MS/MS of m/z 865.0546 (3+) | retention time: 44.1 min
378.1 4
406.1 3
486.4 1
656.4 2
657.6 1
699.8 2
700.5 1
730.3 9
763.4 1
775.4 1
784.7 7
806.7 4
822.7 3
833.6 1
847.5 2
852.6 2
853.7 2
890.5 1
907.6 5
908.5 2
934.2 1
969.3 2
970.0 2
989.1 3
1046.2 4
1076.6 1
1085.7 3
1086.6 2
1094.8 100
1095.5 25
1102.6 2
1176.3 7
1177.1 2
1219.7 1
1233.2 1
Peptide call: GANYPNYAMNVGHQGEYAGITSAAH
Est. probability: 99%
Elemental formula: C112H161N33O37S; Error: -1.2 ppm; Matched intensity: 68%; Precursor neutral mass: 2592.142 Da; Cleavage: one end was not made by the enzyme
Ions assigned: 656.4 [y7], 806.7 [y16²⁺], 907.6 [y18²⁺], 1094.8 [y21²⁺], 730.3 [y21³⁺], 1176.3 [y22²⁺], 784.7 [y22³⁺], 406.1 [b4], 969.3 [b18²⁺], 378.1 [a4]

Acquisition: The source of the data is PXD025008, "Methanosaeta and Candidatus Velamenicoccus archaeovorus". The sample: run type: fraction series; organism: Methanosaeta and Candidatus Velamenicoccus archaeovorus (enrichment culture); material: cells; medium: methanogenic medium with limonene as carbon source; fraction: gel slice 10. Proteolytic enzyme: trypsin. Instrument: LTQ Orbitrap Velos; fragmentation: CID. MS2 resolution: low (0.5 m/z tolerance).